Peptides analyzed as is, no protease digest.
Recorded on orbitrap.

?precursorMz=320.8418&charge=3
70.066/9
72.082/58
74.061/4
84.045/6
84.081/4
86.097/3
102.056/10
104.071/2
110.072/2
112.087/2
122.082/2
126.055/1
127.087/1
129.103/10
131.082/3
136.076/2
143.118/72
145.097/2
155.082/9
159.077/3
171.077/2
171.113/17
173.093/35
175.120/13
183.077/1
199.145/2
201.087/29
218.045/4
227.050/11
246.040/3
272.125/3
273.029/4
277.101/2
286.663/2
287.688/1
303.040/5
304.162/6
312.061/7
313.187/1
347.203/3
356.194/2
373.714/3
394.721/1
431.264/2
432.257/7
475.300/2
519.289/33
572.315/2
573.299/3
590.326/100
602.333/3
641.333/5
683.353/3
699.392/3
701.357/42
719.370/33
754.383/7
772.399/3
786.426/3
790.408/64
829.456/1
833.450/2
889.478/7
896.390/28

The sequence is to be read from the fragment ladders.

With m/z 320.8418 and charge 3+, the precursor has a neutral mass of 959.504 Da.

Here is the y series, read from the C-terminus and starting from water plus a proton (19.018):
y1 175.120: +156.102 = R
y2 304.162: +129.042 = E
y3 432.257: +128.095 = K
y4 519.289: +87.032 = S
y5 590.326: +71.037 = A
y6 719.370: +129.044 = E
y7 790.408: +71.038 = A
y8 889.478: +99.070 = V
Interval from the last y ion to the full peptide (MH+): 71.03 = A

Peptide: AVAEASKER | calculated mass: 959.504 Da.

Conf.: firm, 99%
Annotation: y1 = 175.120, y2 = 304.162, y3 = 432.257, y4 = 519.289, y5 = 590.326, y6 = 719.370, y7 = 790.408, y8 = 889.478, b2 = 171.113, y5-H2O = 572.315, y5-NH3 = 573.299, y5-H2O^2+ = 286.663, y6-H2O = 701.357, y7-H2O = 772.399, a2 = 143.118, AS-CO internal = 131.082, AS internal = 159.077, AE-CO internal = 173.093, AE-H2O internal = 183.077, AE internal = 201.087, AEA internal = 272.125, V immonium = 72.082, E-H2O immonium = 84.045, K-NH3 immonium = 84.081, E immonium = 102.056, R-NH3 immonium = 112.087